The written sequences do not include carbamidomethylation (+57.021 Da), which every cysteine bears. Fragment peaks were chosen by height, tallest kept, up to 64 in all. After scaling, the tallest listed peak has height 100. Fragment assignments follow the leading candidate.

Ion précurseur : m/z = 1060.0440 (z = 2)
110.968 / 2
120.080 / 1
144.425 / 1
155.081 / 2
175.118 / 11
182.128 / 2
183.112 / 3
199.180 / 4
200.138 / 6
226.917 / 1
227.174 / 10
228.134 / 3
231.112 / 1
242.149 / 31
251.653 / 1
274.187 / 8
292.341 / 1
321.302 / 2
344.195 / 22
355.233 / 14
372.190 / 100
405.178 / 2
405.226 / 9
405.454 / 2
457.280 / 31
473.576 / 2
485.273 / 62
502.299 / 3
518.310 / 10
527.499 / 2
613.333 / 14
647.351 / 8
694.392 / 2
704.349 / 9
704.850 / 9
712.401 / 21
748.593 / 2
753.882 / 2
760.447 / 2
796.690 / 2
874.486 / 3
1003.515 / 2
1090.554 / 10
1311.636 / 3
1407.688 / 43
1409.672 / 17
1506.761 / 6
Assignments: y1 = 175.118; y2 = 274.187; y3 = 405.226; y4 = 518.310; y5 = 647.351; y7 = 874.486; y8 = 1003.515; y9 = 1090.554; y12 = 1407.688; y12++ = 704.349; y13 = 1506.761; y13++ = 753.882; b3 = 372.190; b4 = 485.273; b5 = 613.333; b6 = 712.401; b6-H2O = 694.392; a2 = 231.112; a3 = 344.195; a4 = 457.280; int. PG = 155.081; int. LL-CO = 199.180; int. QV-CO = 200.138; int. LL = 227.174; int. QV = 228.134; int. LQ = 242.149; int. LLQ = 355.233; int. PGYS = 405.178; int. FLLQ = 502.299; immonium F = 120.080; y12++ 13C = 704.850
Putative IDs: {"(pyro)-QFLLQVPGYSENLELMVR": 0.99}
Modifications: cyclisation to pyroglutamate on the N-terminus
Monoisotopic mass: 2118.0820 Da
Mass error: -4.0 ppm
Order not shown by the fragments: Q1-L3, P7-Y9, N12-L13

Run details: The sample originates from Homo sapiens. Proteolysis: trypsin. Fragmentation was done with HCD.